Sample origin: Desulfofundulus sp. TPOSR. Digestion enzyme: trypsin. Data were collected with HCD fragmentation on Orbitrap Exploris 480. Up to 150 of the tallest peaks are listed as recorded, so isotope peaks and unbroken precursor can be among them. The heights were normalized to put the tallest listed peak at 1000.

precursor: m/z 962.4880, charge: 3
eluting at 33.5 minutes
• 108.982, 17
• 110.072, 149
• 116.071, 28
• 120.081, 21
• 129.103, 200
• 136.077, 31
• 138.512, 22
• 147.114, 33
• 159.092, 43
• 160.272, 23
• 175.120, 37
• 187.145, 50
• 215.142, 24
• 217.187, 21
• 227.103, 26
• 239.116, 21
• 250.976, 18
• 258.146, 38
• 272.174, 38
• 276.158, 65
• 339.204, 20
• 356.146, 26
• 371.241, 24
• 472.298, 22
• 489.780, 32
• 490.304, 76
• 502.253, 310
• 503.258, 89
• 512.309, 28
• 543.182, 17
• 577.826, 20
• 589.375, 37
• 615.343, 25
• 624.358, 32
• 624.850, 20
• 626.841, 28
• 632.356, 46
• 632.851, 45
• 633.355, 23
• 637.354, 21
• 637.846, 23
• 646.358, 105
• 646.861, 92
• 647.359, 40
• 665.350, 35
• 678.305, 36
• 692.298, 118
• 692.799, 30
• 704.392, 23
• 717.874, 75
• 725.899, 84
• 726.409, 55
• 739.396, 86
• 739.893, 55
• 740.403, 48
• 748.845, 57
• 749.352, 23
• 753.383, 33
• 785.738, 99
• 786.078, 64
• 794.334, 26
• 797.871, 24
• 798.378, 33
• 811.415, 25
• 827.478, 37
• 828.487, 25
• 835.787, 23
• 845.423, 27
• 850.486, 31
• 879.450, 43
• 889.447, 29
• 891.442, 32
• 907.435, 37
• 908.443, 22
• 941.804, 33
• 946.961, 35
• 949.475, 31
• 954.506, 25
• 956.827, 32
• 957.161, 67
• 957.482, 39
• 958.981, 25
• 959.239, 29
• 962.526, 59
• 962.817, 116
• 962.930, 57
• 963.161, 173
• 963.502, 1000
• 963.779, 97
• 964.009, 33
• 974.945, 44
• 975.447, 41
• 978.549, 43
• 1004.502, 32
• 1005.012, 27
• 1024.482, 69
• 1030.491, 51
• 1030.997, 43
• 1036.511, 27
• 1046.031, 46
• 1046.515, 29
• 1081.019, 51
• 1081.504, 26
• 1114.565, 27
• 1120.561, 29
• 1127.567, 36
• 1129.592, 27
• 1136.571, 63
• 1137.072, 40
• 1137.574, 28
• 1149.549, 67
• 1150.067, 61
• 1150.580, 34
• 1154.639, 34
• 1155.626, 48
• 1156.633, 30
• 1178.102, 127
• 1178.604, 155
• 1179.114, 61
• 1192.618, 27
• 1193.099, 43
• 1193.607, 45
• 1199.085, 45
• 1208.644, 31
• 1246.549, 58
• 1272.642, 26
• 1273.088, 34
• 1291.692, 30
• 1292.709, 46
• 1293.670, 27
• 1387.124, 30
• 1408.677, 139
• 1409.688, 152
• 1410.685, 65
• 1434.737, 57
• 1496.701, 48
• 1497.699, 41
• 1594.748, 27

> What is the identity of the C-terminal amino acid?
Residue: lysine (K).

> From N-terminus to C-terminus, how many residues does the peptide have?
24 residues.

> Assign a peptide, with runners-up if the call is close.
TLKFVHTPMVHWPDSMVTYIPEEK (prob. 99%)

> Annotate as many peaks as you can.
- y1 +K, 147.114
- y2 +E, 276.158
- y4 +PE, 502.253
- y5 +I, 615.343
- y7 +TY, 879.450
- y12, 1408.677
- y13 +W, 1594.748
- y13++, 797.871
- b2 +TL, 215.142
- b4 +KF, 490.304
- b5 +V, 589.375
- b7 +HT, 827.478
- b10 +PMV, 1154.639
- b10++, 577.826
- b11 +H, 1291.692
- b11++, 646.358
- b12++ +W, 739.396
- b14++ +PD, 845.423
- b20++, 1192.618
- y1-H2O, 129.103
- y2-H2O, 258.146
- y15-NH3++, 907.435
- b4-H2O, 472.298
- b11-H2O++, 637.354
- b11-NH3++, 637.846
- b18-NH3++, 1046.031
- b19-NH3++, 1127.567
- a2, 187.145
- precursor-NH3+++, 956.827
- PEE internal, 356.146
- Imm-H, 110.072
- Imm-F, 120.081
- Imm-Y, 136.077
- Imm-W, 159.092
- y4 M+1, 503.258
- b11++ M+1, 646.861
- b11++ M+2, 647.359
- b12++ M+1, 739.893
- y13++ M+1, 798.378
- b7 M+1, 828.487
- precursor-NH3+++ M+1, 957.161
- y12 M+1, 1409.688
- y12 M+2, 1410.685